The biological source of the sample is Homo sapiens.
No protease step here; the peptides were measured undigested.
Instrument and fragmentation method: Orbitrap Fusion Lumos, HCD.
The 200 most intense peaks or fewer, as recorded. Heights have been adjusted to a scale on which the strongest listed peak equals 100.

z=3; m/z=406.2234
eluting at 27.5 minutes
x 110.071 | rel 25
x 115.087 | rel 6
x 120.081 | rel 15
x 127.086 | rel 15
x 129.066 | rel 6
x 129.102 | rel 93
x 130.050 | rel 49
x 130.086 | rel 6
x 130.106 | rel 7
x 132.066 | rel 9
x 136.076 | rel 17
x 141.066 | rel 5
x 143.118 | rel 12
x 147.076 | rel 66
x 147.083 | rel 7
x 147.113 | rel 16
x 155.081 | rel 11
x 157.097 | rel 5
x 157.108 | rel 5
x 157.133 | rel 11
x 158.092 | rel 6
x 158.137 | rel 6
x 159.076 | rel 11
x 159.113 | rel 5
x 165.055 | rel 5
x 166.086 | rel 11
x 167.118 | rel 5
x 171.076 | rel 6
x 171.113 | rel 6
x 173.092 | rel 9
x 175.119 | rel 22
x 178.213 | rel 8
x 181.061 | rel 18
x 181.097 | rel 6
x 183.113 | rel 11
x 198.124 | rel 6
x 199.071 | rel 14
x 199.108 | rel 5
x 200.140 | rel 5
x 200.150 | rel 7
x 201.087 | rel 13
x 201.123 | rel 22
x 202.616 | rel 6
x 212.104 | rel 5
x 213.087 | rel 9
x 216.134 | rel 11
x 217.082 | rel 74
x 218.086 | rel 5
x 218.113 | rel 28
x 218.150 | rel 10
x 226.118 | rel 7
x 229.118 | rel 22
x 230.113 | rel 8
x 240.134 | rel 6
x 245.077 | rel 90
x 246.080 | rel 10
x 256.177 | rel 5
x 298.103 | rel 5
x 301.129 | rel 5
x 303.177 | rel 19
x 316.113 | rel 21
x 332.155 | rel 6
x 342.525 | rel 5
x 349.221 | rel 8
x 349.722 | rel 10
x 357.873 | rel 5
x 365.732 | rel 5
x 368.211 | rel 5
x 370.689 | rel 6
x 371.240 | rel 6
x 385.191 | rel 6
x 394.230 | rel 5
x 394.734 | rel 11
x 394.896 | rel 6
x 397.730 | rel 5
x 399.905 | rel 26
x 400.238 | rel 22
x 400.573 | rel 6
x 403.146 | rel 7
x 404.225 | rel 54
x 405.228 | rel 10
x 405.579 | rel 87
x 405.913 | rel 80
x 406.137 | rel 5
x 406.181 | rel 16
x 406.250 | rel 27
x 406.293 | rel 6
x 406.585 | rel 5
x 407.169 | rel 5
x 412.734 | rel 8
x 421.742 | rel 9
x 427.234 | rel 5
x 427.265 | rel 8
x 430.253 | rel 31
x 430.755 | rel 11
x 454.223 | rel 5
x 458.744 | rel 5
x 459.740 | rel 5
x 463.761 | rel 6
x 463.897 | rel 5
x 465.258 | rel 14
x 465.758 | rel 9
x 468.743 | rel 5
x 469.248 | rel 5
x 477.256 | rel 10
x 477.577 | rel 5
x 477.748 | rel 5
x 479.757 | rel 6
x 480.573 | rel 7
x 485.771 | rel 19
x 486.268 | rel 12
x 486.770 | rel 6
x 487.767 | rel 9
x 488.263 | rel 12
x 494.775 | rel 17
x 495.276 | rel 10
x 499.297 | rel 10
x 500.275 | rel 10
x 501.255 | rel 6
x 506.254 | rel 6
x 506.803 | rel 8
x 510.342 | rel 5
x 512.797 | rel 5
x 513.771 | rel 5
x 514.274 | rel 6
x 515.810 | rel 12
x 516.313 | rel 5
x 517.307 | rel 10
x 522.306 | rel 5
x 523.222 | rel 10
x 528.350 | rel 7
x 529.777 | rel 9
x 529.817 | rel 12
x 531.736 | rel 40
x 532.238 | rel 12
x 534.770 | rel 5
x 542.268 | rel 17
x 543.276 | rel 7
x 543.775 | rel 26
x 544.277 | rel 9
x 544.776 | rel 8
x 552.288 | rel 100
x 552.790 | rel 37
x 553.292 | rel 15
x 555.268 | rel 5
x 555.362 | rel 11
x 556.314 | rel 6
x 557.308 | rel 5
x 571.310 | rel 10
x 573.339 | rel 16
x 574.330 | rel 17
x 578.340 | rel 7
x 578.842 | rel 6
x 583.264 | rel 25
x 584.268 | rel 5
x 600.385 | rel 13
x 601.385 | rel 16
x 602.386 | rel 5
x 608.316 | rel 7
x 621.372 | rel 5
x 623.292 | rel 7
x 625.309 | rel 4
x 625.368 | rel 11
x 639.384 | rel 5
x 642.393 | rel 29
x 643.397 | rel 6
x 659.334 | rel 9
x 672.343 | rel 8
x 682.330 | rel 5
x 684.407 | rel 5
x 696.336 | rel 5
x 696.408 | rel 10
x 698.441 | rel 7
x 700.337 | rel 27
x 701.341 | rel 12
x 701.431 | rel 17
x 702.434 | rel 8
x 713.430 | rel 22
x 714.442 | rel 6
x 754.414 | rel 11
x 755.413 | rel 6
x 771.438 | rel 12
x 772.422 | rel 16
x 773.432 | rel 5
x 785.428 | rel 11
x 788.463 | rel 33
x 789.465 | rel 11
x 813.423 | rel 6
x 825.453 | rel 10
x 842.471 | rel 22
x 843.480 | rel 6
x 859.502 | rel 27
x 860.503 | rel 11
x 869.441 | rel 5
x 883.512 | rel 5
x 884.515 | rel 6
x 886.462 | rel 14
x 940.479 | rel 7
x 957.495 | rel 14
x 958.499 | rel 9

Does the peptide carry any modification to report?
No.

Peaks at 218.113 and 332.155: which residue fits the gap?
The distance between the peaks is 114.042, which fits the residue mass of asparagine (N), 114.043.

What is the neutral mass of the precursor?
Computed: 1215.648 Da. Method: (m/z − 1.00728) × 3.

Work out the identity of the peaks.
147.076 (y1 +Q) | 218.113 (y2 +A) | 332.155 (y3 +N) | 573.339 (y5 +KL) | 701.431 (y6 +K) | 788.463 (y7 +S) | 394.734 (y7++) | 859.502 (y8 +A) | 430.253 (y8++) | 494.775 (y9++ +E) | 552.288 (y10++ +D) | 229.118 (b2 +ID) | 772.422 (b7) | 500.275 (b9++ +LN) | 129.066 (y1-H2O) | 130.050 (y1-NH3) | 201.087 (y2-NH3) | 556.314 (y5-NH3) | 684.407 (y6-NH3) | 771.438 (y7-NH3) | 842.471 (y8-NH3) | 421.742 (y8-NH3++) | 485.771 (y9-H2O++) | 543.775 (y10-NH3++) | 754.414 (b7-H2O) | 201.123 (a2) | 298.103 (int. DEA-H2O) | 316.113 (int. DEA) | 403.146 (int. DEAS) | 427.265 (int. KLNA) | 430.755 (y8++ iso1) | 486.268 (y9-H2O++ iso1) | 486.770 (y9-H2O++ iso2) | 495.276 (y9++ iso1) | 544.277 (y10-NH3++ iso1) | 544.776 (y10-NH3++ iso2) | 552.790 (y10++ iso1) | 553.292 (y10++ iso2) | 702.434 (y6 iso1) | 755.413 (b7-H2O iso1) | 773.432 (b7 iso1) | 789.465 (y7 iso1) | 843.480 (y8-NH3 iso1) | 860.503 (y8 iso1)

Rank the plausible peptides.
IDEASKKLNAQ (0.99)

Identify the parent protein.
Apolipoprotein A-I (APOA1, P15497, Bos taurus), residues 255 to 265.